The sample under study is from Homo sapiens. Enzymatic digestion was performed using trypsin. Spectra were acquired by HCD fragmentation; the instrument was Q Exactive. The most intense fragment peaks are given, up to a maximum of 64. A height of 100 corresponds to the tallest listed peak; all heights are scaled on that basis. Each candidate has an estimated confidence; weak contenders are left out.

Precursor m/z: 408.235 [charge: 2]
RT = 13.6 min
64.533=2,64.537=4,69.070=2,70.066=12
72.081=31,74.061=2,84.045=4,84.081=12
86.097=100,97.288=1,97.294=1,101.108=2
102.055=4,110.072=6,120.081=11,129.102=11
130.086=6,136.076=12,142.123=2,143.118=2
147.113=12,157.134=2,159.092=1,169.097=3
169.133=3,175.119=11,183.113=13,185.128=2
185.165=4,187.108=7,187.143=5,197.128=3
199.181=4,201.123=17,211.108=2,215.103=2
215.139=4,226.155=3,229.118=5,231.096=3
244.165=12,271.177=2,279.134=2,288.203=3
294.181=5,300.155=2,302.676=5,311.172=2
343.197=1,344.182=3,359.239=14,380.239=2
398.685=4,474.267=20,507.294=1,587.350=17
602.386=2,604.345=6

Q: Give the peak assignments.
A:
86.10,immonium L/I
72.08,immonium V
474.27,y4
201.12,a2
587.35,y5
359.24,y3
175.12,y1
229.12,b2
294.18,y5^2
102.06,a1
84.05,immonium E-H2O
288.20,y2
300.16,int. IDA
211.11,b2-H2O
271.18,y2-NH3
185.13,int. AL
157.13,int. AL-CO

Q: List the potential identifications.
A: EVIDALR - probable; else VEVEAIR - unlikely
Another sequence also explains some of the peaks.